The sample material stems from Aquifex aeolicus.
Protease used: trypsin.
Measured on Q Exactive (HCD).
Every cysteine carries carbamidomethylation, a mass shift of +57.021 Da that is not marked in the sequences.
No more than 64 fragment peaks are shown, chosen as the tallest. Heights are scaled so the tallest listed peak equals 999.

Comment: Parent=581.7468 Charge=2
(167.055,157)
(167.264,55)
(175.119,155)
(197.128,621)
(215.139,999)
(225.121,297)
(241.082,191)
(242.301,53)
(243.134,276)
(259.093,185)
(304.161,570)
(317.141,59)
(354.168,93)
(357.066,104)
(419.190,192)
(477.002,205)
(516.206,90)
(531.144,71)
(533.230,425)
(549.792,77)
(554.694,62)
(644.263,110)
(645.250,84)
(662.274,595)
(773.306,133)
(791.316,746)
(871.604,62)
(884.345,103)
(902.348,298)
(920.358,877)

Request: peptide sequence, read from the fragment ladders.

From precursor m/z 581.7468 and charge 2+, the neutral mass comes to 1161.479 Da.

The y-ion series, read from the C-terminus, with a start of 19.018 (water plus a proton):
y1 175.119: +156.101 = R
y2 304.161: +129.042 = E
y3 419.190: +115.029 = D
y4 533.230: +114.040 = N
y5 662.274: +129.044 = E
y6 791.316: +129.042 = E
y7 920.358: +129.042 = E
Last y ion to whole peptide (MH+): 242.13 = tentatively E + L/I, or K + N, order unknown

The steps fix <242.13>EEENDER, where a mass stands for residues that they leave open.

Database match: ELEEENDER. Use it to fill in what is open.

- EL: calculated 242.127, observed 242.13
Peptide mass: 1161.479 Da (calculated).

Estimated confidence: 0.99
Assigned peaks: 215.14 a2 | 920.36 y7 | 791.32 y6 | 662.27 y5 | 304.16 y2 | 533.23 y4 | 902.35 y7-H2O | 225.12 b2-H2O | 243.13 b2 | 419.19 y3 | 241.08 internal EE-H2O | 259.09 internal EE | 175.12 y1 | 773.31 y6-H2O | 644.26 y5-H2O | 354.17 b3-H2O | 516.21 y4-NH3 | 645.25 y5-NH3